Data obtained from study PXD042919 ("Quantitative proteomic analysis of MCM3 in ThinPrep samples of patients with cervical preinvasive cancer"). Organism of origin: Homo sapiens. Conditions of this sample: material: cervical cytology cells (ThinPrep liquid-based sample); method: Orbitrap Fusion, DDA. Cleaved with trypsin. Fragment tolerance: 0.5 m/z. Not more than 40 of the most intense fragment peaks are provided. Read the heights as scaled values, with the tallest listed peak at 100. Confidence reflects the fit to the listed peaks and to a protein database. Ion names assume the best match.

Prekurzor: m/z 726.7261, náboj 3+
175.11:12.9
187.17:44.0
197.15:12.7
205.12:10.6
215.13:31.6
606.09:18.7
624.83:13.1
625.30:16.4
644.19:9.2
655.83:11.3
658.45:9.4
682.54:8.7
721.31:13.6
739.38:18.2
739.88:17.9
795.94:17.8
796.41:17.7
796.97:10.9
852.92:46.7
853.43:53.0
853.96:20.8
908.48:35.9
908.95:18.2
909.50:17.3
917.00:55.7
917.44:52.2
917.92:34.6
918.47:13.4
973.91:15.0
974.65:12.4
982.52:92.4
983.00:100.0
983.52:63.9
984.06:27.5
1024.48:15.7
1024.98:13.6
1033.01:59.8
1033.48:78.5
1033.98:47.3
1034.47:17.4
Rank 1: unidentified
Precursor neutral mass: 2177.156 Da